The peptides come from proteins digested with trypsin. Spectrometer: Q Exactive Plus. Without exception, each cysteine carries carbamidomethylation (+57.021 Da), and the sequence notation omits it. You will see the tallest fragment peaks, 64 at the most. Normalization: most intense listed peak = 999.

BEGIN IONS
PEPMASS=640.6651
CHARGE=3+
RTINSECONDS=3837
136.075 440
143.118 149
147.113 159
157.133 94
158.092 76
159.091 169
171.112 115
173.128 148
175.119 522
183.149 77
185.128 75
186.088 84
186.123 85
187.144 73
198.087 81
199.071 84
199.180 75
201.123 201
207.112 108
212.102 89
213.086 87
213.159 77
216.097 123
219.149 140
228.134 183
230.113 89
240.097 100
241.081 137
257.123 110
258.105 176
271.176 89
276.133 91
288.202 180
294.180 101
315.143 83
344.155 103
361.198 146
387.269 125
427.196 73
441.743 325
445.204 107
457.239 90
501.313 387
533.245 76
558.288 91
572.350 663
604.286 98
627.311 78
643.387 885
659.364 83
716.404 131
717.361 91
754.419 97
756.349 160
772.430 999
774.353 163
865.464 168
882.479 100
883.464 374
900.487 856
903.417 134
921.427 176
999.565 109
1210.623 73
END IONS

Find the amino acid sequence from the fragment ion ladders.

Precursor m/z = 640.6651, charge = 3+, neutral mass = 1918.973 Da.

y ladder as read from the C-terminus, with water plus a proton (19.018) as the base:
y1 175.119: +156.101 = R
y2 288.202: +113.083 = L/I
y3 387.269: +99.067 = V
y4 501.313: +114.044 = N
y5 572.350: +71.037 = A
y6 643.387: +71.037 = A
y7 772.430: +129.043 = E
y8 900.487: +128.057 = Q
From the final y ion to the whole peptide (MH+): 1019.49 = a gap, not read here

b ladder, read from the N-terminal end, beginning with a proton (1.007):
b2 201.123: +200.116 = possibly L/I + S, or T + V (order not shown)
b4 457.239: +256.116 = a gap consistent with Q + Q
b5 558.288: +101.049 = T
b7 774.353: +216.065 = possibly D + T, or E + S (order not shown)
b8 921.427: +147.074 = F

Across the two ladders, b 921.427 to the complement of y 900.487: 99.07 = V

These singly charged ions give only part of the sequence: [200.116][256.116]T[216.065]FVQEAANVLR. Read L as L or I.

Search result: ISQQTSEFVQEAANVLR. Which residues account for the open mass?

IS weighs 200.116, for the gap of 200.116.
QQ weighs 256.117, for the gap of 256.116.
SE weighs 216.075, for the gap of 216.065.
Calculated mass 1918.975 Da; observed 1918.973 Da.

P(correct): 0.99
Matched peaks:
m/z 158.092: y1-17
m/z 173.128: a2
m/z 175.119: y1
m/z 186.088: internal-AN
m/z 198.087: internal-SQ-18
m/z 201.123: b2
m/z 212.102: internal-QT-18
m/z 213.159: internal-VL
m/z 216.097: internal-SQ
m/z 228.134: internal-VQ
m/z 230.113: internal-QT
m/z 257.123: internal-QQ
m/z 271.176: y2-17
m/z 288.202: y2
m/z 344.155: internal-SQQ
m/z 387.269: y3
m/z 441.743: y8-18^2+
m/z 445.204: internal-SQQT
m/z 457.239: b4
m/z 501.313: y4
m/z 558.288: b5
m/z 572.350: y5
m/z 627.311: b6-18
m/z 643.387: y6
m/z 754.419: y7-18
m/z 756.349: b7-18
m/z 772.430: y7
m/z 774.353: b7
m/z 882.479: y8-18
m/z 883.464: y8-17
m/z 900.487: y8
m/z 903.417: b8-18
m/z 921.427: b8